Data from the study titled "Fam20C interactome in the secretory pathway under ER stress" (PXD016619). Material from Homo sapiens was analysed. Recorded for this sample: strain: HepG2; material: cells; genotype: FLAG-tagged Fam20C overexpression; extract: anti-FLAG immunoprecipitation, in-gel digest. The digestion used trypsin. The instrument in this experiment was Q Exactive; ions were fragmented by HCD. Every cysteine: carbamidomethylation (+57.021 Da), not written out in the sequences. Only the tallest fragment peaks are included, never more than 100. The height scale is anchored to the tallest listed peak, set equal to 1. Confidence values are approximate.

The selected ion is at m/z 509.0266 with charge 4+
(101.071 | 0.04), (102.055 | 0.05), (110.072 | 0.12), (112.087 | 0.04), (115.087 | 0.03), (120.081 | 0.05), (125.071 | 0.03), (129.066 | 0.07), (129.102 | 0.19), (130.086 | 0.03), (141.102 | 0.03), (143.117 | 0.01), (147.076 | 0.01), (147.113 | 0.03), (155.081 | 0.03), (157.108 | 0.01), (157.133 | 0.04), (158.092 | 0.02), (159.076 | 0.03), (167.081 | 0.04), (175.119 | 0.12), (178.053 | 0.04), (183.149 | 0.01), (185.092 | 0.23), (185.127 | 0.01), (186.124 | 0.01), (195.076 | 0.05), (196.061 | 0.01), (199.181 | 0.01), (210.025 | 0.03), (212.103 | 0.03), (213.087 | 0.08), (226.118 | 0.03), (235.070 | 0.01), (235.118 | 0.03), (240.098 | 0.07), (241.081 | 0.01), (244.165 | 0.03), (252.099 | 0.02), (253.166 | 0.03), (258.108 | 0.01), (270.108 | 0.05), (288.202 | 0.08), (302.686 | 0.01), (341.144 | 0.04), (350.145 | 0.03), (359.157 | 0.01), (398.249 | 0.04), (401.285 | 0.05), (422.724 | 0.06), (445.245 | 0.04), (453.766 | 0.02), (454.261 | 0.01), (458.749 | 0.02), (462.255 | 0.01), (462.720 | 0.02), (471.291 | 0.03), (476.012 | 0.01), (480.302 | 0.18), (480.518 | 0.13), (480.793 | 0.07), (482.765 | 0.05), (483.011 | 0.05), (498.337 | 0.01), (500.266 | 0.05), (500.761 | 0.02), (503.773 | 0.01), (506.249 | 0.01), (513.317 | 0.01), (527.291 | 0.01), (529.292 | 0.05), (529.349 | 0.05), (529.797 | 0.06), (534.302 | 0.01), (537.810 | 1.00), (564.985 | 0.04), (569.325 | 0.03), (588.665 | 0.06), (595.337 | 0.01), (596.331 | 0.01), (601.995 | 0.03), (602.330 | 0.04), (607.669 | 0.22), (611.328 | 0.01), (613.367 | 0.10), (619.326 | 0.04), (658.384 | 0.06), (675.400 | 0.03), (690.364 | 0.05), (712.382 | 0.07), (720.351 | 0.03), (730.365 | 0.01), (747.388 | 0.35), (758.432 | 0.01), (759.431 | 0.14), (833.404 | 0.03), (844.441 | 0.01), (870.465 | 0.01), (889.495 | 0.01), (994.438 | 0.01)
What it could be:
  DPGALRPHDPAHRPLLRD [0.99]
Modified residues: none | Formula: C88H141N31O25 | Monoisotopic mass: 2032.0715 Da | Precursor error: +2.9 ppm | Matched intensity: 50% | Bonds covered: 9 of 17 | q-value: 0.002 | Species: Homo sapiens | Measured neutral mass: 2032.077 Da | Residues the ladder does not order: D1-P2, P7-H8, P10-A11, H12-R13, P14-D18
Matched peaks:
ion	m/z
y5	613.367
y7^2 +HR	453.766
y9^2 +PA	537.810
y12^2 +PHD	712.382
y13^3 +R	527.291
y14^3 +L	564.985
y15^3 +A	588.665
y16^3 +G	607.669
b2 +DP	213.087
b3 +G	270.108
b4 +A	341.144
b8	844.441
b8^2	422.724
y7-NH3	889.495
y9-NH3^2	529.292
b2-H2O	195.076
b3-H2O	252.099
b7-NH3	690.364
a2	185.092
internal-GA-CO	101.071
internal-GA	129.066
internal-PG	155.081
internal-AL-CO	157.133
internal-AL	185.127
internal-PGA	226.118
internal-PH	235.118
internal-PHD	350.145
internal-GALR	398.249
internal-PAHR	462.255
internal-RPHD	506.249
H immonium	110.072
R-NH3 immonium	112.087
y9-NH3^2 M+1	529.797